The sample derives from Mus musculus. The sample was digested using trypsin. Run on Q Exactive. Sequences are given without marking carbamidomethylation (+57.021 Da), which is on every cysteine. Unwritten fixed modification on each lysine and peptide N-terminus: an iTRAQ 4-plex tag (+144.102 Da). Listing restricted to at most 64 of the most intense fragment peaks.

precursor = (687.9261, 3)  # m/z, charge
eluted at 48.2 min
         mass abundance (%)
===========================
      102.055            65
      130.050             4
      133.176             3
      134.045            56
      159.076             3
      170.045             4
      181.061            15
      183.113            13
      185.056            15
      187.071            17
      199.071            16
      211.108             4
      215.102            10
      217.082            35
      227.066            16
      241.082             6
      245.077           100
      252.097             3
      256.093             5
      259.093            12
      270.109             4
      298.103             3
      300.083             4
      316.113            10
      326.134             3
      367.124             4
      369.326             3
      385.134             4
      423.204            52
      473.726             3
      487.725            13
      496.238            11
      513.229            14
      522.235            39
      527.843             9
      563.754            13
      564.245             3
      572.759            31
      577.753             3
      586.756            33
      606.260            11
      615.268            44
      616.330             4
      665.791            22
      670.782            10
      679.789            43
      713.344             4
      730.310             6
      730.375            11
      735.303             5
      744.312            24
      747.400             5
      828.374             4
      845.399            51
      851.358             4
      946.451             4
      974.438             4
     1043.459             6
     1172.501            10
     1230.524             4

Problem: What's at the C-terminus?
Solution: Aspartate, written D.

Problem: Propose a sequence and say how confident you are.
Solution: RGGGSGGGDES(ph)EGEEVDED
P(correct): 0.99

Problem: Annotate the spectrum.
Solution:
mz,ion
102.06,immonium E
134.05,y1
159.08,internal EG-CO
187.07,internal EG
215.10,internal VD
241.08,internal EE-H2O
245.08,y2-H2O
259.09,internal EE
298.10,internal EGE-H2O
316.11,internal EGE
423.20,b9++
487.73,b10++
522.24,b11-H3PO4++
586.76,b12-H3PO4++
615.27,b13-H3PO4++
616.33,b6
679.79,b14-H3PO4++
713.34,b8-NH3
730.38,b8
744.31,b15-H3PO4++
828.37,b9-NH3
845.40,b9
851.36,b17-H3PO4++
946.45,a10
974.44,b10
1043.46,b11-H3PO4
1172.50,b12-H3PO4

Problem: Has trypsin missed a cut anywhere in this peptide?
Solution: Total missed: 1 (after R1).

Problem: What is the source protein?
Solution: Transcriptional regulator protein Pur-beta (Purb, O35295), residues 306 to 324.

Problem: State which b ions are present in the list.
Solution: b6, b8, b9 and b10.